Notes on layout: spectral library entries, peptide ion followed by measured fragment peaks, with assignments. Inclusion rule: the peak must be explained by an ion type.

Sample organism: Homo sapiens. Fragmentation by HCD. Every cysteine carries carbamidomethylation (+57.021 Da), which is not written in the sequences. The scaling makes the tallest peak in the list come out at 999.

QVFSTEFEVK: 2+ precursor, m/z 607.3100
101.071;70 [a1]
102.055;82 [imm. E]
120.081;999 [imm. F]
129.102;192 [y1-H2O]
130.086;167 [y1-NH3]
147.113;345 [y1]
200.139;531 [a2]
201.123;162 [int EV-CO]
207.113;78 [int FS-CO]
210.123;143 [b2-H2O]
211.108;47 [b2-NH3]
228.134;145 [b2]
229.118;117 [int EV]
235.107;60 [int FS]
246.181;163 [y2]
249.124;52 [int EF-CO]
277.118;78 [int EF]
357.192;39 [b3-H2O]
357.213;40 [y3-H2O]
358.176;39 [b3-NH3]
375.224;57 [y3]
376.186;39 [int FEV]
522.292;135 [y4]
598.303;241 [prec-H2O²⁺]
651.333;98 [y5]
674.312;67 [b6-H2O]
752.382;177 [y6]
821.386;64 [b7-H2O]
839.414;349 [y7]
950.426;123 [b8-H2O]
986.482;551 [y8]
Confidence: 99%